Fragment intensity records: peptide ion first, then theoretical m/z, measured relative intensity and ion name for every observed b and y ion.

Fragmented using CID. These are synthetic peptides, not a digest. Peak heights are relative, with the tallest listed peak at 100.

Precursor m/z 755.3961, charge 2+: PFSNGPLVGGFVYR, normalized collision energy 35
  1412.732=2 y13
  1335.673=2 b13
  1265.664=27 y12
  1178.632=11 y11
  1172.610=3 b12
  1073.542=1 b11
  1064.589=22 y10
  1007.567=34 y9
  926.473=1 b10
  910.515=4 y8
  869.452=2 b9
  812.430=15 b8
  797.430=15 y7
  713.362=2 b7
  706.870=4 y13++
  698.362=100 y6
  641.341=12 y5
  633.336=6 y12++
  600.278=1 b6
  589.819=1 y11++
  584.319=5 y4
  532.798=2 y10++
  504.287=3 y9++
  503.225=3 b5
  446.203=5 b4
  437.251=3 y3
  399.219=1 y7++
  338.182=5 y2
  332.160=4 b3
  245.128=4 b2

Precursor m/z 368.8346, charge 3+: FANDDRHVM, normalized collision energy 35
  886.384=1 y7
  856.370=1 b7
  772.341=1 y6
  719.311=1 b6
  657.314=1 y5
  563.210=1 b5
  542.287=1 y4
  479.214=100 y8++
  478.223=8 b8++
  448.183=21 b4
  443.695=68 y7++
  428.688=12 b7++
  386.674=2 y6++
  360.159=34 b6++
  333.156=4 b3
  329.160=74 y5++
  271.647=6 y4++
  249.127=5 y2
  219.113=11 b2
  150.058=6 y1

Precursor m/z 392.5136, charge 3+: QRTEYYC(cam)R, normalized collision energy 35
  841.384=1 b6
  790.319=1 y5
  678.321=10 b5
  661.276=31 y4
  524.237=24 y7++
  515.257=50 b4
  501.211=18 b7++
  498.213=100 y3
  446.187=13 y6++
  421.196=13 b6++
  395.663=1 y5++
  339.664=46 b5++
  335.150=72 y2
  331.142=32 y4++
  285.167=23 b2
  258.132=22 b4++
  249.610=35 y3++
  193.611=2 b3++
  175.119=25 y1
  168.078=2 y2++
  143.087=2 b2++

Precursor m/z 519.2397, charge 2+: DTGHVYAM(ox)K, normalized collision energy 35
  891.367=8 b8
  821.397=7 y7
  764.376=3 y6
  744.331=6 b7
  673.294=5 b6
  627.317=22 y5
  528.249=17 y4
  510.231=100 b5
  461.726=48 y8++
  446.187=2 b8++
  411.202=32 y7++
  411.162=32 b4
  382.692=20 y6++
  372.669=1 b7++
  365.185=6 y3
  294.148=4 y2
  217.082=1 b2
  147.113=1 y1

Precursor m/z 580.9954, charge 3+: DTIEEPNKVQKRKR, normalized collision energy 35
  942.632=1 y7
  814.537=2 y6
  813.476=1 y13++
  783.934=16 b13++
  762.952=41 y12++
  715.469=1 y5
  706.410=100 y11++
  685.304=1 b6
  641.889=45 y10++
  641.836=45 b11++
  588.251=3 b5
  577.788=2 b10++
  513.759=2 b9++
  471.820=71 y7++
  464.225=1 b8++
  459.315=7 y3
  459.209=7 b4
  407.772=2 y6++
  358.238=1 y5++
  330.166=3 b3
  303.214=2 y2
  294.209=1 y4++
  230.161=1 y3++
  217.082=5 b2
  175.119=5 y1

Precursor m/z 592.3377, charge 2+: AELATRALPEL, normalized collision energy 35
  1052.573=1 b10
  983.588=1 y9
  923.531=1 b9
  870.504=2 y8
  826.478=100 b8
  799.467=2 y7
  713.394=3 b7
  698.420=1 y6
  642.357=1 b6
  542.318=1 y5
  526.790=8 b10++
  492.298=2 y9++
  486.256=1 b5
  471.281=3 y4
  462.269=3 b9++
  435.756=1 y8++
  413.743=1 b8++
  385.208=1 b4
  358.197=78 y3
  357.201=1 b7++
  321.682=1 b6++
  314.171=2 b3
  261.145=1 y2
  201.087=1 b2

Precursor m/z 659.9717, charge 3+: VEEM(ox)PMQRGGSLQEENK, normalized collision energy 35
  1473.711=1 y13
  1218.524=1 b11
  1131.492=1 b10
  1117.560=1 y10
  1074.471=1 b9
  1017.449=1 b8
  961.458=2 y9
  904.437=1 y8
  861.348=1 b7
  859.380=3 b15++
  847.416=2 y7
  810.877=33 y14++
  760.384=2 y6
  737.359=100 y13++
  733.290=1 b6
  730.337=3 b13++
  688.833=2 y12++
  666.308=1 b12++
  647.299=4 y5
  623.313=5 y11++
  602.249=1 b5
  566.250=3 b10++
  559.283=7 y10++
  537.739=2 b9++
  519.241=2 y4
  509.228=2 b8++
  505.196=10 b4
  481.233=1 y9++
  424.211=1 y7++
  390.198=1 y3
  380.695=1 y6++
  358.161=6 b3
  324.153=1 y5++
  261.156=2 y2
  260.124=1 y4++
  229.118=12 b2

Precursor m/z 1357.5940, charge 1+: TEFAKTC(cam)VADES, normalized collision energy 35
  1256.546=1 y11
  1252.551=86 b11
  1127.504=34 y10
  1123.509=100 b10
  1008.482=31 b9
  980.435=14 y9
  937.445=42 b8
  909.398=25 y8
  838.376=12 b7
  781.303=3 y7
  680.256=2 y6
  678.346=20 b6
  577.298=8 b5
  520.225=1 y5
  449.203=4 b4
  421.157=1 y4
  378.166=1 b3

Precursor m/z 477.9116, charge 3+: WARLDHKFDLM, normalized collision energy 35
  1054.558=1 b8
  1018.503=1 y8
  907.490=1 b7
  905.419=1 y7
  790.392=2 y6
  779.395=3 b6
  653.333=3 y5
  642.336=100 b5
  641.838=56 b10++
  623.324=11 y10++
  587.805=3 y9++
  585.296=9 b9++
  525.238=1 y4
  509.755=1 y8++
  454.248=5 b7++
  453.213=1 y7++
  414.225=1 b3
  395.699=8 y6++
  390.201=8 b6++
  378.169=1 y3
  327.170=1 y5++
  264.158=1 b4++
  263.142=3 y2
  258.124=1 b2
  207.616=1 b3++
  150.058=8 y1